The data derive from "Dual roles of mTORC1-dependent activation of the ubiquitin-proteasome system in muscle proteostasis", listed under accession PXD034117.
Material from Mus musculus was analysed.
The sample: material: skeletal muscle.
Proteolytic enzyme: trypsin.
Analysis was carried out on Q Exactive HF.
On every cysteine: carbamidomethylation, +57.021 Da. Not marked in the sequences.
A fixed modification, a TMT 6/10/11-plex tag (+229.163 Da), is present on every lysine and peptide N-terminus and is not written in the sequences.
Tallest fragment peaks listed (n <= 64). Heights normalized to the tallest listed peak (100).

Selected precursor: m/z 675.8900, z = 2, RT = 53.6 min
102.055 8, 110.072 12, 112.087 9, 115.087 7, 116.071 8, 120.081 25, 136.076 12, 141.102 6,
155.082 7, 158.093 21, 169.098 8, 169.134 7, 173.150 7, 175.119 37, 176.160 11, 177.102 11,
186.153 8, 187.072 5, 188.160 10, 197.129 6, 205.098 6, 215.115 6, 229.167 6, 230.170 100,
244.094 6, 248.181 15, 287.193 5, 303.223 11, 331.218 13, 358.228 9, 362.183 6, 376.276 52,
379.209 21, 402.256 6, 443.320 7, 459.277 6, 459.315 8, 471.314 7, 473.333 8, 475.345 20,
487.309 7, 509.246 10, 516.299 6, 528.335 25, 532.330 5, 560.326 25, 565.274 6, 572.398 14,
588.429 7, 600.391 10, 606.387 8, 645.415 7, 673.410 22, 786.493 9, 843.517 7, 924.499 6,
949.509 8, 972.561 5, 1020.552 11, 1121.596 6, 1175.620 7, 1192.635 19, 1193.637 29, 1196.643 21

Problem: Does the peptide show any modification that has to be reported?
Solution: Nope.

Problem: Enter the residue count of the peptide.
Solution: 11 amino acid residues.

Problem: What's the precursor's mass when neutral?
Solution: 1349.765 Da [(m/z − 1.00728) × 2].

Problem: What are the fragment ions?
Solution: y1 +R 175.119, y3 +GF 379.209, y5 +GE 565.274, y9 949.509, y10 +A 1020.552, b1 +T 331.218, b2 +A 402.256, b3 +G 459.277, b4 +T 560.326, b5 +L 673.410, b6 +L 786.493, b7 +G 843.517, b8 +E 972.561, y1-17 158.093, y3-17 362.183, a1 303.223, a4 532.330, a5 645.415, GEG internal 244.094, imm E 102.055, imm R-17 112.087, imm F 120.081, cleaved tag 230.170

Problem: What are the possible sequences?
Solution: TAGTLLGEGFR
Assignment confidence: 90%
Alternative assignments: none

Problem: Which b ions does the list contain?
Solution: b1, b2, b3, b4, b5, b6, b7 and b8.